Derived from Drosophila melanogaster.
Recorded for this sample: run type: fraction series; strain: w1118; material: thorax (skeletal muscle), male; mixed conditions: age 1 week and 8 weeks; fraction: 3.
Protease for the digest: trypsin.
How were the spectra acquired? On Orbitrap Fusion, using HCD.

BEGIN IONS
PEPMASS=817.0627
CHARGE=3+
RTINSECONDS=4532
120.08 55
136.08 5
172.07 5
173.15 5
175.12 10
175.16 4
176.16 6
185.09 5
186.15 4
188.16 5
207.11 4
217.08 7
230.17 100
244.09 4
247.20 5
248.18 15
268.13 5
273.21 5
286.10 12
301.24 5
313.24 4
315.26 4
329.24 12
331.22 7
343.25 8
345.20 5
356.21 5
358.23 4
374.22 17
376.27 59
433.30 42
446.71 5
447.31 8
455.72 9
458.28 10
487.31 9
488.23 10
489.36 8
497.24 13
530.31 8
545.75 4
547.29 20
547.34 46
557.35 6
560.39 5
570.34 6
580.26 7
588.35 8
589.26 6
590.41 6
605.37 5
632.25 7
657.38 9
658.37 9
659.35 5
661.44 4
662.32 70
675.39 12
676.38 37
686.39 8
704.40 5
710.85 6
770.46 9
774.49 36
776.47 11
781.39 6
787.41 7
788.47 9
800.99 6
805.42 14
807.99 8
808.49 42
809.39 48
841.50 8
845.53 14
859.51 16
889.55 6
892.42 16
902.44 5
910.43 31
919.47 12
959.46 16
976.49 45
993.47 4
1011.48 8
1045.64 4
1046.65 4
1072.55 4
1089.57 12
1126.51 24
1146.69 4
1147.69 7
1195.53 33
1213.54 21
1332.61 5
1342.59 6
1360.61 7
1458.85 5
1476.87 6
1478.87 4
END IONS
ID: [+229.1629]-TTDDFTTDSFLGNEENGK[+229.1629] (very strong)
Modified residues: a TMT 6/10/11-plex tag on the N-terminus and a TMT 6/10/11-plex tag on K18 | Formula: C99[13C]8H163N23[15N]2O40 | Theoretical neutral mass: 2448.1698 Da | Explained intensity: 61% | Bonds covered: 16 of 17 | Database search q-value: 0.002 | Protein's organism: Drosophila melanogaster
Ions assigned: 230.17 cleaved tag | 662.32 b4 | 376.27 y1 | 120.08 imm(F) | 809.39 b5 | 547.34 y3 | 976.49 y7 | 433.30 y2 | 676.38 y4 | 1195.53 b9-H2O | 910.43 b6 | 1126.51 b8 | 1213.54 b9 | 547.29 b3 | 959.46 y7-NH3 | 892.42 b6-H2O | 805.42 y5 | 1089.57 y8 | 919.47 y6 | 658.37 y4-H2O | 530.31 y3-NH3 | 1011.48 b7 | 217.08 internal-TD | 1360.61 b10 | 331.22 b1 | 787.41 y5-H2O | 781.39 a5 | 1342.59 b10-H2O | 710.85 y11-H2O++ | 902.44 y6-NH3 | 1332.61 a10 | 659.35 y4-NH3 | 172.07 internal-GN | 244.09 internal-NE | 1072.55 y8-NH3 | 993.47 b7-H2O